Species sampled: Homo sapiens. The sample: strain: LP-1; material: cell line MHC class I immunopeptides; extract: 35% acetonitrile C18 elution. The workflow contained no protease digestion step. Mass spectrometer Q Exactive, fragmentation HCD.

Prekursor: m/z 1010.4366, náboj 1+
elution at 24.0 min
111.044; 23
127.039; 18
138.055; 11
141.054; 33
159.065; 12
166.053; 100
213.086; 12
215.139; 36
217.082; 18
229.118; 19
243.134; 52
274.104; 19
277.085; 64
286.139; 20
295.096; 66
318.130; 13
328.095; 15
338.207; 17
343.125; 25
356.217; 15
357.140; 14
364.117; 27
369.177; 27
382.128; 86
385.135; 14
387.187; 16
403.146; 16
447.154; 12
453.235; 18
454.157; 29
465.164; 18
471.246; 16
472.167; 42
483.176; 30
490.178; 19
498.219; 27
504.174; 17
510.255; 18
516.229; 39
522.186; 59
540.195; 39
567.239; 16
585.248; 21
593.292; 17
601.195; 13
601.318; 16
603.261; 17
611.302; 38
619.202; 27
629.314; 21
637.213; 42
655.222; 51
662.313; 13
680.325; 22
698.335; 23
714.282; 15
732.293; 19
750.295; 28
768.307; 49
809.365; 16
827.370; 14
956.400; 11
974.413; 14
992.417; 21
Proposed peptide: EIIDGTSEM[+15.9949] (0.99)
Monoisotopic mass: 1009.4274 Da; Share of listed intensity explained: 62%; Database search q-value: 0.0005; Organism: Homo sapiens; Measured neutral mass: 1009.429 Da; Stretches of unproven order: E1-I2
Ions assigned: 166.053 = y1, 295.096 = y2, 382.128 = y3, 483.176 = y4, 540.195 = y5, 655.222 = y6, 768.307 = y7, 243.134 = b2, 356.217 = b3, 471.246 = b4, 629.314 = b6, 277.085 = y2-H2O, 318.130 = y3-CH4SO, 364.117 = y3-H2O, 465.164 = y4-H2O, 522.186 = y5-H2O, 637.213 = y6-H2O, 750.295 = y7-H2O, 453.235 = b4-H2O, 510.255 = b5-H2O, 611.302 = b6-H2O, 698.335 = b7-H2O, 827.370 = b8-H2O, 215.139 = a2, 601.318 = a6, 992.417 = parent-H2O, 217.082 = SE internal, 229.118 = ID internal, 274.104 = DGT internal, 286.139 = IDG internal, 387.187 = IDGT internal